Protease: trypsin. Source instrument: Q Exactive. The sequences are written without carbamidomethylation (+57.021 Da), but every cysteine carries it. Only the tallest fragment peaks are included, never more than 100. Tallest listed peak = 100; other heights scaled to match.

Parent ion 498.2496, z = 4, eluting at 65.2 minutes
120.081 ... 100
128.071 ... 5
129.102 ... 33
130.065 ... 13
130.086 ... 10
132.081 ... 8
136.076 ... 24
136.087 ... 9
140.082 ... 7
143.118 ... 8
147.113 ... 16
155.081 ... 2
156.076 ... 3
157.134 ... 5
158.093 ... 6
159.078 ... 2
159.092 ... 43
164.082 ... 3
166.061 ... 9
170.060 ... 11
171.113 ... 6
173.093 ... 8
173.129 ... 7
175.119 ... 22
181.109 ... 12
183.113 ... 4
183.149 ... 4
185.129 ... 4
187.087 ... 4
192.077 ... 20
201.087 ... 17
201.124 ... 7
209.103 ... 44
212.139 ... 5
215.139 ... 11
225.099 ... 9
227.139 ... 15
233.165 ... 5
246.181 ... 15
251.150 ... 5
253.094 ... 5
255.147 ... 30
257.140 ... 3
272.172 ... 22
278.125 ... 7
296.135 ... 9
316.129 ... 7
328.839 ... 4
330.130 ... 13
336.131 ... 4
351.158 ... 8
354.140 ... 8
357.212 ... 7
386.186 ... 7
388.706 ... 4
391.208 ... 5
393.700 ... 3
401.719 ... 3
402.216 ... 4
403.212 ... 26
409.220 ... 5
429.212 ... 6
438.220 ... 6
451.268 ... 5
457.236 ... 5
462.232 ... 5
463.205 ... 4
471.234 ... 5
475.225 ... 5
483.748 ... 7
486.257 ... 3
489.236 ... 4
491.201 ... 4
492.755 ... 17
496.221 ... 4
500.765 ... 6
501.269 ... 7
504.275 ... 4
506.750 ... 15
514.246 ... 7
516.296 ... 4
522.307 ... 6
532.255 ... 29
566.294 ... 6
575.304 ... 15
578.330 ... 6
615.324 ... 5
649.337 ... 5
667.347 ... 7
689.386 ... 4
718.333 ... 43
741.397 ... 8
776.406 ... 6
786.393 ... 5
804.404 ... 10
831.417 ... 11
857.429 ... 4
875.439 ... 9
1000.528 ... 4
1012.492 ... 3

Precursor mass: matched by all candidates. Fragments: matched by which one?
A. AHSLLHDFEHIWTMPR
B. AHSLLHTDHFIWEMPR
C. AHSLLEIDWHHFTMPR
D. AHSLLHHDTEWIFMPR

AHSLLHTDHFIWEMPR, choice B. In terms of matched b and y ions, the counts are 8 for A, 14 for B, 7 for C and 9 for D.

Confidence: 99%
What each peak is:
  120.081 F immonium
  209.103 b2
  159.092 W immonium
  718.333 y5
  255.147 y2-NH3
  532.255 y4
  403.212 y3
  175.119 y1
  272.172 y2
  506.750 b9++
  181.109 a2
  831.417 y6
  875.439 b8
  225.099 internal HS
  296.135 b3
  354.140 internal HTD
  351.158 y5-NH3++
  514.246 y4-H2O
  316.129 internal WE
  201.124 internal SL
  386.186 y3-NH3
  173.129 internal SL-CO
  278.125 b3-H2O
  438.220 b8++
  522.307 b5
  158.093 y1-NH3
  429.212 b8-H2O++
  253.094 internal DH
  391.208 b4-H2O
  251.150 internal LH
  409.220 b4
  451.268 internal HSLL
  183.113 internal SL-H2O
  857.429 b8-H2O
  336.131 internal HTD-H2O
  491.201 internal HTDH
  1012.492 b9